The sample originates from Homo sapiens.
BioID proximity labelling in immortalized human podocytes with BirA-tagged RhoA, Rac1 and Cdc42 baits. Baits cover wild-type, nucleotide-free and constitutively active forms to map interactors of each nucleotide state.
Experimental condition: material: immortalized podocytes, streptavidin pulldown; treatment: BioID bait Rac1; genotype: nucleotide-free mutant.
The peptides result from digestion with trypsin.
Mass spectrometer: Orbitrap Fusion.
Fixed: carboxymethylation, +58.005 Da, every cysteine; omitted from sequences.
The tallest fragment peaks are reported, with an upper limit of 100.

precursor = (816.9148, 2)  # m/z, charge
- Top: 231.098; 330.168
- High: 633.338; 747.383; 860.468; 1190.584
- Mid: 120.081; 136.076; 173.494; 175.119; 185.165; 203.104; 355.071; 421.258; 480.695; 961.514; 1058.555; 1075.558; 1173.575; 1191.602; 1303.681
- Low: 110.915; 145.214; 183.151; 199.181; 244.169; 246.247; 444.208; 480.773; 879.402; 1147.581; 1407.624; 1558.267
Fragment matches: 175.12 = y1 +R, 421.26 = y3 +FV, 633.34 = y5 +PD, 747.38 = y6 +N, 860.47 = y7 +L, 961.51 = y8 +T, 1075.56 = y9 +N, 1190.58 = y10 +D, 1303.68 = y11 +I, 231.10 = b2 +TE, 330.17 = b3 +V, 203.10 = a2, 444.21 = int. IDNT, 120.08 = imm(F)
Sequence: TEVIDNTLNPDFVR
Assignment confidence: 99%
Not ruled out: none close
Modifications: none
Theoretical neutral mass: 1631.8155 Da
Error: -0.3 ppm
Explained intensity: 70%
Backbone bonds with an ion: 10 of 13
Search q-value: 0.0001
Order not shown by the fragments: T1-E2, P10-D11, F12-V13